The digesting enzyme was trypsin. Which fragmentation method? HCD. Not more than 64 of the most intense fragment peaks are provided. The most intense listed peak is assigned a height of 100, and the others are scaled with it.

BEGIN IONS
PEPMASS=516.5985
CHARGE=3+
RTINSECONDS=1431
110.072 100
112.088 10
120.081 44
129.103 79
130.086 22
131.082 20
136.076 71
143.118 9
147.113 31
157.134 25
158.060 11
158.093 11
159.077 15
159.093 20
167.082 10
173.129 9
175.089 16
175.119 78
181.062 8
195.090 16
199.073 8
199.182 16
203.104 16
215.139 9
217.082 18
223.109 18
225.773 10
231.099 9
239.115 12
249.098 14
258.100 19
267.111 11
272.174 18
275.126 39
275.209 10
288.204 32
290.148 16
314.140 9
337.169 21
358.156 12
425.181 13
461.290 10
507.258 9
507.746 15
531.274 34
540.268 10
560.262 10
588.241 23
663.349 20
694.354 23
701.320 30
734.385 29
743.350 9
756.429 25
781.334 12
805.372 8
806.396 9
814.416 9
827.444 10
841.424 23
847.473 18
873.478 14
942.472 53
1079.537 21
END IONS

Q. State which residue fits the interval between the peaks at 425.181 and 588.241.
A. The match is tyrosine (Y): gap 163.060, residue mass 163.063.

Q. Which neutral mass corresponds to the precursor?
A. 1546.774 Da [(m/z − 1.00728) × 3].

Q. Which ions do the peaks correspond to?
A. y(1) = 147.113, y(2) = 275.209, y(3) = 461.290, y(5) = 663.349, y(6) = 734.385, y(7) = 847.473, b(2) = 231.099, b(4) = 425.181, b(5) = 588.241, b(6) = 701.320, b(7) = 814.416, y(1)-H2O = 129.103, y(1)-NH3 = 130.086, a(2) = 203.104, internal GHY = 358.156, Imm-H = 110.072, Imm-Y = 136.076, Imm-W = 159.093

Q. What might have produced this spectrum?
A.
1. TEGHYIIASDWKK | near certain

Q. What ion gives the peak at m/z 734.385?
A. The peak at m/z 734.385 is assigned to y(6), which represents the last 6 residues (ASDWKK), charge 1+.

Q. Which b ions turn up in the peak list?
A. b2, b4, b5, b6 and b7.